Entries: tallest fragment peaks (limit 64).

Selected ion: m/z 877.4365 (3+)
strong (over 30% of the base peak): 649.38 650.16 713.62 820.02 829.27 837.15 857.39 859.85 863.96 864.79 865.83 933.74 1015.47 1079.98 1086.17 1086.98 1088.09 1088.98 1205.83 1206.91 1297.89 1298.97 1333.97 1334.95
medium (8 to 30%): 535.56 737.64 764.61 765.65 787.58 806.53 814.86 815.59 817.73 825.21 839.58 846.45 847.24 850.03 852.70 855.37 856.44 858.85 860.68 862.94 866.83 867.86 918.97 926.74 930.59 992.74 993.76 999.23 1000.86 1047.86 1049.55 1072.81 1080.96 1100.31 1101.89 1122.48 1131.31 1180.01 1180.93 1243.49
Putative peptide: DMLLEYVQNVQPEFM(+15.99)ELFIQK, 90%
PTMs: oxidation on M15 | Calculated mass: 2629.2808 Da | Precursor mass error: +2.6 ppm | Matched intensity: 33% | Cleavages seen: 9 of 20 | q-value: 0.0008 | Neutral mass: 2629.288 Da | Order not shown by the fragments: D1-L4, N9-V10, P12-L17, I19-K21
Labelled peaks: 535.56 (y4), 649.38 (y10 2+), 713.62 (y11 2+), 765.65 (b6), 820.02 (y13 2+), 864.79 (b7), 933.74 (y15 2+), 992.74 (b8), 1015.47 (y16 2+), 1079.98 (y17 2+), 1122.48 (b18 2+), 1205.83 (b10), 1206.91 (b10 M+1), 1297.89 (y10), 1298.97 (y10 M+1), 1333.97 (b11), 1334.95 (b11 M+1)

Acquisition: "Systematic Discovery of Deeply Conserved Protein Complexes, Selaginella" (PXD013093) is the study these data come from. Sample: Selaginella moellendorffii. The sample: run type: fraction series; material: green tissue; extract: native protein extract, size exclusion chromatography; fraction: SEC fraction 23. Protease for the digest: trypsin. The instrument in this experiment was Orbitrap Fusion Lumos. Fragment m/z values are accurate only to about 0.5.